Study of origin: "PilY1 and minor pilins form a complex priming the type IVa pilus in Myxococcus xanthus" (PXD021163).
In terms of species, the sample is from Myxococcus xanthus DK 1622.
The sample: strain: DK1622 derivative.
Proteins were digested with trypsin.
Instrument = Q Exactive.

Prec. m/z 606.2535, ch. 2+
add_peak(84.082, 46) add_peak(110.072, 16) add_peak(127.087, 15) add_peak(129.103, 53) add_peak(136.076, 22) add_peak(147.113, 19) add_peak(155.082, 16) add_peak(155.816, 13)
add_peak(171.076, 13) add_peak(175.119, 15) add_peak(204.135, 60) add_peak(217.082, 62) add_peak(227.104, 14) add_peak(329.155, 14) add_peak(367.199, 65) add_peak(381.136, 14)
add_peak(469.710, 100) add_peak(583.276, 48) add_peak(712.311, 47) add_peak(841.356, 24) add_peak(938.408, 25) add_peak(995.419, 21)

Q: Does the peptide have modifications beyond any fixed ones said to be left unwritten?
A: No, none to report.

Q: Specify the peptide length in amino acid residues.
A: 11 residues long.

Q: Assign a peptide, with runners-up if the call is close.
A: TDGPEESEYGK
Estimated probability: 90%

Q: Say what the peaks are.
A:
- 147.113: y1
- 204.135: y2
- 367.199: y3
- 583.276: y5
- 712.311: y6
- 841.356: y7
- 938.408: y8
- 469.710: y8++
- 995.419: y9
- 217.082: b2
- 129.103: y1-H2O
- 127.087: int. GP-CO
- 155.082: int. GP
- 227.104: int. PE
- 84.082: K-NH3 immonium
- 136.076: Y immonium

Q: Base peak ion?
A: Ion: y8++. m/z: 469.710. Corresponds to the last 8 residues (PEESEYGK), charge 2+.

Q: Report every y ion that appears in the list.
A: y1, y2, y3, y5, y6, y7, y8 and y9.

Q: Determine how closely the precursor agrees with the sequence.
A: The m/z calculates to 606.2568, so the error is -5.4 ppm.